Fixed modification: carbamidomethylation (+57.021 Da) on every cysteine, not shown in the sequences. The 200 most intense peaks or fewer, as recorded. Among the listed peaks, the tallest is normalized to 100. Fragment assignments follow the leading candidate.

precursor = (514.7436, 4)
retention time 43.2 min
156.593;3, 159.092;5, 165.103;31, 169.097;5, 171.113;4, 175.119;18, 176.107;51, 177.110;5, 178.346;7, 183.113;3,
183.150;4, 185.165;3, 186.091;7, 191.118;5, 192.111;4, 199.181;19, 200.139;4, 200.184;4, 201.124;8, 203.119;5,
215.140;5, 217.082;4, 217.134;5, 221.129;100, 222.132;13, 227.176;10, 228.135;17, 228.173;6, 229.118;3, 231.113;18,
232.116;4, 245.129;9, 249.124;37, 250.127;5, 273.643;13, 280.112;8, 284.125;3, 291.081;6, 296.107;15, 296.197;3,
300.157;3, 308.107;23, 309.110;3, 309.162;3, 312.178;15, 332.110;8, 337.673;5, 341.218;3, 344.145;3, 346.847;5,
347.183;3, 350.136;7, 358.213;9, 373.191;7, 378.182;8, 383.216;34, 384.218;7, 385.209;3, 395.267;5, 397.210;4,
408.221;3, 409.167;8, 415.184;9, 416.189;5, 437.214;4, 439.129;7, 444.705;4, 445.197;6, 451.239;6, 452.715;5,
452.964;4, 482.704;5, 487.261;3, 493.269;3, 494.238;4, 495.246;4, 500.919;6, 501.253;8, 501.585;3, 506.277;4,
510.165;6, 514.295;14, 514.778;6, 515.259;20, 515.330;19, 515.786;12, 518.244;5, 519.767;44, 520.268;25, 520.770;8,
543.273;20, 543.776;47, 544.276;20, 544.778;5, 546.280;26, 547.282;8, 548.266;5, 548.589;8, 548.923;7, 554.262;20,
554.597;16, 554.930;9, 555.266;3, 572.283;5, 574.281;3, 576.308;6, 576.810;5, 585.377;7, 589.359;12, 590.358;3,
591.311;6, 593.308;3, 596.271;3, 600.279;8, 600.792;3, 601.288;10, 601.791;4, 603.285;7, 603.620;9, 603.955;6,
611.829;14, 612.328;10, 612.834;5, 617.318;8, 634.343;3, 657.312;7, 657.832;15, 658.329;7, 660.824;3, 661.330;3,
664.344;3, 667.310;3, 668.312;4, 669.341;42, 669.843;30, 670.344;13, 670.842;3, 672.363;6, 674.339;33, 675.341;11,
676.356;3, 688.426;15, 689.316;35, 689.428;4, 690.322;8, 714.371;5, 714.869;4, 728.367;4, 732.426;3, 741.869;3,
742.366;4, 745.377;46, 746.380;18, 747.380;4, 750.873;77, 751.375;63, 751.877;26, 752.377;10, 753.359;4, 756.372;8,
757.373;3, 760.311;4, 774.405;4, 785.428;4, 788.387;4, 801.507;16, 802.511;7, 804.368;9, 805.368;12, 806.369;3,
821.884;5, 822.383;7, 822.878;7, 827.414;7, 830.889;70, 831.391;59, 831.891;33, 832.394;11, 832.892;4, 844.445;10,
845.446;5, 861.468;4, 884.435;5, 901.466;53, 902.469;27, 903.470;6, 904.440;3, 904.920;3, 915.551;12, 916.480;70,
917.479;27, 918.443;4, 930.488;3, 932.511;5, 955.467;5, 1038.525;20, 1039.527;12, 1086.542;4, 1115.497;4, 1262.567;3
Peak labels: a2 at 221.129 | y14++ at 750.873 | y15++ at 830.889 | y14++ iso1 at 751.375 | y15++ iso1 at 831.391 | y9 at 901.466 | y7 at 745.377 | y10++ at 519.767 | y13++ at 669.341 | b2 at 249.124 | y3 at 383.216 | y15++ iso2 at 831.891 | y6 at 674.339 | y13++ iso1 at 669.843 | y9 iso1 at 902.469 | y4 at 546.280 | y14++ iso2 at 751.877 | y10++ iso1 at 520.268 | int. FC at 308.107 | y15+++ at 554.262 | y10 at 1038.525 | y7 iso1 at 746.380 | y1 at 175.119 | b2-H2O at 231.113 | y15+++ iso1 at 554.597 | y2 at 312.178 | y12++ at 611.829 | y13++ iso2 at 670.344 | y4++ at 273.643 | a2 iso1 at 222.132 | y10 iso1 at 1039.527 | y6 iso1 at 675.341 | y15++ iso3 at 832.394 | y12++ iso1 at 612.328 | y14++ iso3 at 752.377 | y8 at 844.445 | y15+++ iso2 at 554.930 | y16+++ iso1 at 603.620 | y5 at 617.318 | int. FC-CO at 280.112 | y14+++ iso1 at 501.253 | y10++ iso2 at 520.770 | b3-H2O at 378.182 | y4 iso1 at 547.282 | y15-NH3++ iso1 at 822.878 | y15-NH3++ at 822.383 | int. YDA at 350.136 | int. CYD at 439.129 | y7++ at 373.191 | y16+++ at 603.285 | y3 iso1 at 384.218 | y6-NH3 at 657.312 | y8-NH3 at 827.414 | y14+++ at 500.919 | int. CYDA at 510.165 | y9 iso2 at 903.470 | y11++ at 576.308 | y9++ at 451.239 | y16+++ iso2 at 603.955 | y8 iso1 at 845.446 | y11++ iso1 at 576.810 | y16++++ at 452.715 | y9-NH3 at 884.435 | y15-H2O++ at 821.884 | y10+++ at 346.847 | b2 iso1 at 250.127 | y6++ at 337.673 | y12++ iso2 at 612.834 | int. VA at 171.113 | y7 iso2 at 747.380 | y14-NH3++ at 742.366 | int. DALH at 437.214 | y16++++ iso1 at 452.964 | y3++ at 192.111 | b2-H2O iso1 at 232.116 | int. FC iso1 at 309.110 | y14+++ iso2 at 501.585 | y5++ at 309.162 | int. DAL at 300.157 | y12+++ at 408.221 | y13-NH3++ iso1 at 661.330 | y10+++ iso1 at 347.183 | y13++ iso3 at 670.842 | y15+++ iso3 at 555.266 | y2++ at 156.593 | y14-H2O++ at 741.869 | y13-NH3++ at 660.824
Matches:
- FTFCYDALHGVAGAYAHR [99%]
Mods: only the fixed ones | Calculated mass: 2054.9421 Da | Mass error: +1.5 ppm | Explained intensity: 59% | Backbone bonds with an ion: 16 of 17 | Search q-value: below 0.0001
Probable co-eluting peptide: INIVTEIVK (2+), giving b2 at 228.135 | b3 at 341.218 | y5 at 589.359 | y6 at 688.426 | y7 at 801.507 | y8 at 915.551

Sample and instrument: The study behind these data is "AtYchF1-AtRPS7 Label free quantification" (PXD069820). The sample was sourced from Arabidopsis thaliana. Digestion: trypsin. Recorded with HCD fragmentation (instrument: Orbitrap Fusion Lumos).